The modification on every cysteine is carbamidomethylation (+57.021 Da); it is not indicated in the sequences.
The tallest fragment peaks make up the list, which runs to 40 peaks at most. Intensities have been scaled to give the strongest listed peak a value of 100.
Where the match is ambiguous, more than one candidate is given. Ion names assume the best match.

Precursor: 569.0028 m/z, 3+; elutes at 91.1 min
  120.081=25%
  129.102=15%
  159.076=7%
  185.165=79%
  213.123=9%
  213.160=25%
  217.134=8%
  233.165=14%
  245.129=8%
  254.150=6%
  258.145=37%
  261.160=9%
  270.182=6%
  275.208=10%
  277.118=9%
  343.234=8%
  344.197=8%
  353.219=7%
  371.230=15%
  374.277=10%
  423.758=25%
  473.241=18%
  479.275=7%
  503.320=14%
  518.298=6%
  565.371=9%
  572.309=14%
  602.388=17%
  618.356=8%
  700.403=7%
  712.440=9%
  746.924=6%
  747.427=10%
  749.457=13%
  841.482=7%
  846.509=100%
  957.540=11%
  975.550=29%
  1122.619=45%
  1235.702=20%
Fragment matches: 846.509 is y7; 185.165 is a2; 1122.619 is y9; 258.145 is internal-TGV; 975.550 is y8; 120.081 is immonium F; 423.758 is y7²⁺; 213.160 is b2; 1235.702 is y10; 473.241 is internal-EPFV; 602.388 is y5; 371.230 is b4; 129.102 is y1-H2O; 572.309 is internal-PFVEV; 233.165 is internal-LF-CO; 503.320 is y4; 749.457 is y6; 957.540 is y8-H2O; 747.427 is y13²⁺ iso1; 275.208 is y2; 374.277 is y3; 565.371 is b6-H2O; 261.160 is internal-LF; 712.440 is b7-H2O; 277.118 is internal-FE; 245.129 is internal-PF; 217.134 is internal-PF-CO; 343.234 is a4; 618.356 is y10²⁺; 344.197 is internal-PFV; 159.076 is internal-TG; 841.482 is b8-H2O; 479.275 is y8-H2O²⁺; 353.219 is b4-H2O; 700.403 is internal-PFVEVK; 746.924 is y13²⁺; 270.182 is internal-GVL
Rank 1: VLTGVLFEPFVEVKK
Est. probability: 98%
Modifications: none; Molecular formula: C83H133N17O21; Share of listed intensity explained: 97%; Bond coverage: 11 of 14; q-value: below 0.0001; From protein: Ferritin (KIW84_021039, A0A9D4Y7B2); Location: 88-102; Protein's organism: Pisum sativum

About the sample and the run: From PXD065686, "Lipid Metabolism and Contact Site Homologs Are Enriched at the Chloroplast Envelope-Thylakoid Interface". The sample originates from Lathyrus oleraceus. Experimental condition: material: chloroplast membrane fraction; extract: sucrose gradient membrane fraction, in-gel tryptic digest. Digestion was done with trypsin. Measurements were performed with Orbitrap Eclipse as the instrument.